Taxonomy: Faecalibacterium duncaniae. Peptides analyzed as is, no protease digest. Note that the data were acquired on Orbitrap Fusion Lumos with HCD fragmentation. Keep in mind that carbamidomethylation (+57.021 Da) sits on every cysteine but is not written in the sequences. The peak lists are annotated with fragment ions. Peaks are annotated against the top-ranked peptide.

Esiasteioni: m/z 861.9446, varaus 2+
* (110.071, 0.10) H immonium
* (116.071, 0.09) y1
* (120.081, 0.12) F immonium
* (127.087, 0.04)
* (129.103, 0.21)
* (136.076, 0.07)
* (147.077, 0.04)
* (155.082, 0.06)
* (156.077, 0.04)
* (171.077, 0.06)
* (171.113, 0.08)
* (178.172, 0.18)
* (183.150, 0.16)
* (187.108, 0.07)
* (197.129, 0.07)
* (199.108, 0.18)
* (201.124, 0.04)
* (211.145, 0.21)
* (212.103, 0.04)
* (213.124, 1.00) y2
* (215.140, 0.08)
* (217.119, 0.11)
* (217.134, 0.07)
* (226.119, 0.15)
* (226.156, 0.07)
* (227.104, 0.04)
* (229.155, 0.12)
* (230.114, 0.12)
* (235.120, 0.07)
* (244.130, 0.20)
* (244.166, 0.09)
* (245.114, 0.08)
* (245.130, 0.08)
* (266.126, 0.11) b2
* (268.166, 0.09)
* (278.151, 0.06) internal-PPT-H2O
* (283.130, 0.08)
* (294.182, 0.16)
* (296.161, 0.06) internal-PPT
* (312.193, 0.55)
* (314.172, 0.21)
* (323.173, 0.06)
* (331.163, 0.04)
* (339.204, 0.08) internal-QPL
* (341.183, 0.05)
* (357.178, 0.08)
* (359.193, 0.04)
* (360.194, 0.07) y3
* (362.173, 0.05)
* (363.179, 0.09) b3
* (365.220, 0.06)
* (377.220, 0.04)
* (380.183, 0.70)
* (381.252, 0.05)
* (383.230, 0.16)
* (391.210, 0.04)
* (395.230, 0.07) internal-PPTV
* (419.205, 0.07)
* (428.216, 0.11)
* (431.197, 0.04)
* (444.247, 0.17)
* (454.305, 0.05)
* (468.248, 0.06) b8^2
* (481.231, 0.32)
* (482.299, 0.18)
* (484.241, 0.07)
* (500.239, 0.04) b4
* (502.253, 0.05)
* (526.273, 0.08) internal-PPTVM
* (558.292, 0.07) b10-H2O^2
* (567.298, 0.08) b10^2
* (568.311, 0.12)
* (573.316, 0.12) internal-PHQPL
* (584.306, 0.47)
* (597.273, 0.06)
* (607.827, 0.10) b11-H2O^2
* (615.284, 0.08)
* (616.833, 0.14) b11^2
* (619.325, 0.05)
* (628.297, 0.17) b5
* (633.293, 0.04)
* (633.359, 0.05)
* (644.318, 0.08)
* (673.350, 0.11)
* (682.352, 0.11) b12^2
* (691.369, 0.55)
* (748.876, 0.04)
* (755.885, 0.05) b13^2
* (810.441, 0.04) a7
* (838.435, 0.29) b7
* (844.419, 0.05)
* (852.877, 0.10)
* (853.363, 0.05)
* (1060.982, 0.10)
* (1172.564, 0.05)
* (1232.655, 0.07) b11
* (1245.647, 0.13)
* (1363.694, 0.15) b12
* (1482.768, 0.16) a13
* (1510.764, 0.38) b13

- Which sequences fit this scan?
  HQPHQPLPPTVMFPP, 99%

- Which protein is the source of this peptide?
  Beta-casein (CSN2, P02666, Bos taurus), residues 160 to 174.

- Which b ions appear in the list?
  b2, b3, b4, b5, b7, b8, b10, b11, b12 and b13.

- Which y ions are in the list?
  y1, y2 and y3.

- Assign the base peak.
  Assignment for m/z 213.124: y2, i.e. the last 2 residues (PP), charge 1+.